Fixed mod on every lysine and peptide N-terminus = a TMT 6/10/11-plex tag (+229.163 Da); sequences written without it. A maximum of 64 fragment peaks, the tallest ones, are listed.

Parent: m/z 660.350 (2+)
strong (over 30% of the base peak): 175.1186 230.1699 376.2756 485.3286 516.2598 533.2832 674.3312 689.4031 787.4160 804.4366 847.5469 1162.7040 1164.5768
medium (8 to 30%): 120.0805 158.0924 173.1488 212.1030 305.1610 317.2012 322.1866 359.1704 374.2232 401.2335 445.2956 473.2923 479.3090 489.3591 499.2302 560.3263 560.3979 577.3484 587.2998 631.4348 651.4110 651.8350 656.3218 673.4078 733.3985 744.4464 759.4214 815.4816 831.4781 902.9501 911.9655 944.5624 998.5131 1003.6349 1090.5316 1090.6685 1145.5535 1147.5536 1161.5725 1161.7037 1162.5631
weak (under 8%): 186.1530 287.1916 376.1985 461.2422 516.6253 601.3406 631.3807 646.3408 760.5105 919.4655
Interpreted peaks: b3 (516.2598), intact tag (230.1699), b5 (674.3312), y7 (804.4366), b6 (787.4160), y1 (175.1186), y4 (533.2832), a6 (759.4214), b4 (587.2998), parent-NH3²⁺ (651.8350), b5-H2O (656.3218), y2-NH3 (305.1610), b8 (998.5131), int. PNF (359.1704), y6 (733.3985), imm F (120.0805), b3-NH3 (499.2302), b2 (401.2335), y1-NH3 (158.0924), y2 (322.1866), b1 (287.1916), a5 (646.3408), y8 (919.4655)
Peptide candidates:
1) GNDASLPNFR (99%)
Modified residues: only the fixed ones
Molecular formula: C54[13C]4H91N16[15N]O18
Calculated monoisotopic mass: 1318.6833 Da
Matched intensity: 49%
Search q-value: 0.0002
Measured neutral mass: 1318.685 Da

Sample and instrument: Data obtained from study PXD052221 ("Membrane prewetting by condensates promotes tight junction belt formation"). The sample comes from Canis lupus familiaris. For digestion, trypsin was used. Which instrument? Orbitrap Fusion Lumos.